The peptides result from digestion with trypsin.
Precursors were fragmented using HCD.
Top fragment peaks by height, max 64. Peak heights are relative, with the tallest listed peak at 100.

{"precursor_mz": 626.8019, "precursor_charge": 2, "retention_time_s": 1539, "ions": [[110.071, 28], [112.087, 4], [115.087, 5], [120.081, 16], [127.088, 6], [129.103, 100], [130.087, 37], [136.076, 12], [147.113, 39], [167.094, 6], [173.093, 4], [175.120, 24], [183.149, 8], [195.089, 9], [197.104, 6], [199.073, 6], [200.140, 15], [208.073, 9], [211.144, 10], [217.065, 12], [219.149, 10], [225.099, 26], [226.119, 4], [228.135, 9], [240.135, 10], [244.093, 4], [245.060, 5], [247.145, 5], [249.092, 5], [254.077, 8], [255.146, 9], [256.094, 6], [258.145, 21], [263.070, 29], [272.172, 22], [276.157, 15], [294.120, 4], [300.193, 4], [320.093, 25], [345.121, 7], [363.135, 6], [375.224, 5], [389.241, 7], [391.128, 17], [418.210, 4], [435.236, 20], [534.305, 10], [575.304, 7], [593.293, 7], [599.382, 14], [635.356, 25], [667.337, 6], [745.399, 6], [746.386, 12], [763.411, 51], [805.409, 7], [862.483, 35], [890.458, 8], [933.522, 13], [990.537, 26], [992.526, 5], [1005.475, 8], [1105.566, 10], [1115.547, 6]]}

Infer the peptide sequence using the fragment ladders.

Charge 2+ and m/z 626.8019 put the neutral mass of the precursor at 1251.589 Da.

y series from the C-terminal end, starting value H2O + H+ (19.018):
y1 175.120: +156.102 = R
y2 272.172: +97.052 = P
y3 435.236: +163.064 = Y
y4 534.305: +99.069 = V
y5 635.356: +101.051 = T
y6 763.411: +128.055 = Q
y7 862.483: +99.072 = V
y8 933.522: +71.039 = A
y9 990.537: +57.015 = G
y10 1105.566: +115.029 = D
MH+ exceeds the last y ion by 147.03, corresponding to M(+15.99)

Start at 1.007 (a proton) and follow the b series from the N-terminus:
b2 263.070: +262.063 = a mass that would fit D + M(+15.99), or M + M
b3 320.093: +57.023 = G
b4 391.128: +71.035 = A

For the matched peptide, M(+15.99)DGAVQTVYPR, the calculated mass is 1251.592 Da.

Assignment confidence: 99%
Ion assignments:
immonium R-NH3	112.087
immonium Y	136.076
y(1)	175.120
b(2)-CH4SO	199.073
int. GAV	228.135
int. DGA	244.093
b(2)-H2O	245.060
y(2)-NH3	255.146
b(3)-CH4SO	256.094
b(2)	263.070
y(2)	272.172
b(3)	320.093
a(4)	363.135
b(4)	391.128
y(3)-NH3	418.210
y(3)	435.236
y(4)	534.305
y(5)	635.356
y(6)-H2O	745.399
y(6)-NH3	746.386
y(6)	763.411
y(7)	862.483
y(8)	933.522
y(9)	990.537
y(10)	1105.566